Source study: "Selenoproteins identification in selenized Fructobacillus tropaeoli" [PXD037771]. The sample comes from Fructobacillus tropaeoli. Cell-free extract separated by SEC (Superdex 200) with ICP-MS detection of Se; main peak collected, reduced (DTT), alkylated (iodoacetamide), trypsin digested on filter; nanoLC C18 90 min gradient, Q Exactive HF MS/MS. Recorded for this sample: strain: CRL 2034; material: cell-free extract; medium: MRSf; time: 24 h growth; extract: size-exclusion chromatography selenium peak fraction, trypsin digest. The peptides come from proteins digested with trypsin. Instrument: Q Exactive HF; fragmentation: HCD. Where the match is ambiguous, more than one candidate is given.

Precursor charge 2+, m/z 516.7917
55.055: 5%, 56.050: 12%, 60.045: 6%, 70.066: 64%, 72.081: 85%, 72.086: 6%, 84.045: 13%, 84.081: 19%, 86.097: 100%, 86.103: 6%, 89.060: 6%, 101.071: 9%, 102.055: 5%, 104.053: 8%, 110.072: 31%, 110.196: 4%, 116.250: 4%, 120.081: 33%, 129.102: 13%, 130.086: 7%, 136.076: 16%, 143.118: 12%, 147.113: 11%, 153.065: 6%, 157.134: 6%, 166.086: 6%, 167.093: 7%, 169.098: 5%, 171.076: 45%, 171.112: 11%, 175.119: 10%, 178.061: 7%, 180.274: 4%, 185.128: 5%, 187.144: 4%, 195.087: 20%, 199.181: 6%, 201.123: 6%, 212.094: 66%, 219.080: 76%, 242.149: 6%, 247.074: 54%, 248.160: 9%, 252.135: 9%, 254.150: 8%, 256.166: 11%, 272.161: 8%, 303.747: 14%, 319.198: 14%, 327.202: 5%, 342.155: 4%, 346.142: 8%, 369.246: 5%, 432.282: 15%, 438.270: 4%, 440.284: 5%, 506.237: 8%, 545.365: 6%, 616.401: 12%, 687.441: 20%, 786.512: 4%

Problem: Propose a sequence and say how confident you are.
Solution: {"DMVAAILATK": "99%"}

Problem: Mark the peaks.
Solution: imm V = 72.081; imm K-NH3 = 84.081; imm L/I = 86.097; imm M = 104.053; y1-H2O = 129.102; y1-NH3 = 130.086; int(VA-CO) = 143.118; y1 = 147.113; int(AI-CO) = 157.134; int(VA) = 171.112; int(AI) = 185.128; a2 = 219.080; int(VAA) = 242.149; b2 = 247.074; y2 = 248.160; int(AAI) = 256.166; y3 = 319.198; b3 = 346.142; int(AAIL) = 369.246; y4 = 432.282; y5 = 545.365; y6 = 616.401; y7 = 687.441; y8 = 786.512

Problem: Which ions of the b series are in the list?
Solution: b2 and b3.

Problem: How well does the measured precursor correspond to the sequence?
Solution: Theory gives m/z 516.7915; the error is then +0.3 ppm.